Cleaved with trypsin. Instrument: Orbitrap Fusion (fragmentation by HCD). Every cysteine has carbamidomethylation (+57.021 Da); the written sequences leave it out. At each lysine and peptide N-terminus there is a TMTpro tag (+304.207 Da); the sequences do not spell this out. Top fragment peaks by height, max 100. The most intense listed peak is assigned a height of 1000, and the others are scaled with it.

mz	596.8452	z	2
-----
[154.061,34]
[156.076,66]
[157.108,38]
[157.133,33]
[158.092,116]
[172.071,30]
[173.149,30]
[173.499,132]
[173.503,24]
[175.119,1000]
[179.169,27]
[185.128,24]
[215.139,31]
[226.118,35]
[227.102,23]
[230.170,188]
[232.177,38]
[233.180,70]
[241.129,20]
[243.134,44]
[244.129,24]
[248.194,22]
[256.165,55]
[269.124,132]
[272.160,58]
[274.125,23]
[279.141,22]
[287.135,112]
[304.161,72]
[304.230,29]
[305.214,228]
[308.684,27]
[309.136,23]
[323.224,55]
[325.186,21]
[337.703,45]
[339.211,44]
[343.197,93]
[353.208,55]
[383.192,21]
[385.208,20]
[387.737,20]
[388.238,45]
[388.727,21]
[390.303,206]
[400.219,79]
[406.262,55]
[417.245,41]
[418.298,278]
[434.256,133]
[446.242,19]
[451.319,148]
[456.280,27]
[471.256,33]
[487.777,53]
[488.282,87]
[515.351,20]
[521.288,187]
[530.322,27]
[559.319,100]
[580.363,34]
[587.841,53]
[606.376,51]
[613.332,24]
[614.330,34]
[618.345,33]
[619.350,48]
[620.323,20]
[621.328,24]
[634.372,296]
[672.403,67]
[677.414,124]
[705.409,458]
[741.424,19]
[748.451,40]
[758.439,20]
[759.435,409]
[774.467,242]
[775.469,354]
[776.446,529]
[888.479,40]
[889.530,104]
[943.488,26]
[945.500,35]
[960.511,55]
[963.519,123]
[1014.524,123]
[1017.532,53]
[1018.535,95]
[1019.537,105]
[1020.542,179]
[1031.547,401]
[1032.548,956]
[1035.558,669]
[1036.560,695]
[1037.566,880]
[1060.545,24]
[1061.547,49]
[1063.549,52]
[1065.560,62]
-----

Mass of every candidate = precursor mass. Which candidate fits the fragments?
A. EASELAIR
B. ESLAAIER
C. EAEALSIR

Answer: B
Counting the matched b and y ions gives 3 for A, 13 for B and 3 for C.

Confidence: firm
Matched peaks: y1-H2O (157.108) | y1-NH3 (158.092) | y1 (175.119) | int(LAA) (256.165) | int(SLA) (272.160) | y2-NH3 (287.135) | y2 (304.161) | cleaved tag (305.214) | int(SLAA) (343.197) | int(AAIE) (385.208) | y3-NH3 (400.219) | a1 (406.262) | y3 (417.245) | b1 (434.256) | y4-NH3 (471.256) | y4 (488.282) | b2 (521.288) | y5 (559.319) | p-H2O 2+ (587.841) | a3 (606.376) | b3 (634.372) | y6 (672.403) | a4 (677.414) | b4 (705.409) | y7-H2O (741.424) | a5 (748.451) | b5-H2O (758.439) | y7 (759.435) | b5 (776.446) | b6 (889.530)